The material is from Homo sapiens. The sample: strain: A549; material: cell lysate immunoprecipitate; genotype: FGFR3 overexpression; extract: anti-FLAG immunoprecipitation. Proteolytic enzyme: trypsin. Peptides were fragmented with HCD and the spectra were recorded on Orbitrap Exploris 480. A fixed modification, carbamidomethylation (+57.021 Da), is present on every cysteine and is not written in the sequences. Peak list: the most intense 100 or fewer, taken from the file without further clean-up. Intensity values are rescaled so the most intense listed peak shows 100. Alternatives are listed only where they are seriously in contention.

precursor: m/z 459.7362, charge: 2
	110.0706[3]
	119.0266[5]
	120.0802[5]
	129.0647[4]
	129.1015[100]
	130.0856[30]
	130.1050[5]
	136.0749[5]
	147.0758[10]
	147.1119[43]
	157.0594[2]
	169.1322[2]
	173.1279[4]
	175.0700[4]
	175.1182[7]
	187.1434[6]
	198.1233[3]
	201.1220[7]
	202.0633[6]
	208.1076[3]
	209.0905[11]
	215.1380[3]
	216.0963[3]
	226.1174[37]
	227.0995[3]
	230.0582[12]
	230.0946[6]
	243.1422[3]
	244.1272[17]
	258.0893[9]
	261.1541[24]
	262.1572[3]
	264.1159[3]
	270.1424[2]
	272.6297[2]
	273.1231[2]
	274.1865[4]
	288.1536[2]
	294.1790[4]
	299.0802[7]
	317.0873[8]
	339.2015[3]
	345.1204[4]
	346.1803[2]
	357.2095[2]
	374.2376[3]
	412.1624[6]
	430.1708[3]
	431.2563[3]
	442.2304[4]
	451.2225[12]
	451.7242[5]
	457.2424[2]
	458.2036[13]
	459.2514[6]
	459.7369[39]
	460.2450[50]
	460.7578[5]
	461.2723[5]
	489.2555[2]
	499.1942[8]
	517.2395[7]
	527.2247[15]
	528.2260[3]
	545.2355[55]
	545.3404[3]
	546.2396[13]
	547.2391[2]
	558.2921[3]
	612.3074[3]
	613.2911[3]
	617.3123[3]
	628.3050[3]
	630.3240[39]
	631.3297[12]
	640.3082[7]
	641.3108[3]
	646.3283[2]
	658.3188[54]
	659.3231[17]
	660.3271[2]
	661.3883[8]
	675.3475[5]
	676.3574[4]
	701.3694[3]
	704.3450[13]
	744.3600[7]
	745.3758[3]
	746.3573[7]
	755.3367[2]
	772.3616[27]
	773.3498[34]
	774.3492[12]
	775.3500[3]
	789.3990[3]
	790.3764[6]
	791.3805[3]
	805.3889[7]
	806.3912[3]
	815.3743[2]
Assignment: KDLWDNK
Confidence: probable, 95%
Close rivals: -
PTMs: none; Chemical formula: C41H63N11O13; Calculated monoisotopic mass: 917.4607 Da; Precursor mass error: -3.1 ppm; Bond coverage: 5 of 6; Organism: Homo sapiens; Residues the ladder does not order: W4-D5
Peak identities:
129.1015 → y1-H2O
545.2355 → y4-NH3
658.3188 → b5
147.1119 → y1
459.7369 → precursor^2
630.3240 → a5
226.1174 → b2-H2O
773.3498 → y6-NH3
130.0856 → y1-NH3
772.3616 → b6
261.1541 → y2
659.3231 → b5+i
244.1272 → b2
546.2396 → y4-NH3+i
451.2225 → precursor-NH3^2
774.3492 → y6-NH3+i
631.3297 → a5+i
640.3082 → b5-H2O
744.3600 → a6
790.3764 → y6
130.1050 → y1-H2O+i
451.7242 → precursor-NH3^2+i
675.3475 → y5
641.3108 → b5-H2O+i
791.3805 → y6+i
775.3500 → y6-NH3+2i
262.1572 → y2+i
339.2015 → b3-H2O
243.1422 → y2-H2O
227.0995 → b2-NH3
755.3367 → b6-NH3
357.2095 → b3
547.2391 → y4-NH3+2i
660.3271 → b5+2i
272.6297 → y4-H2O^2
273.1231 → y4-NH3^2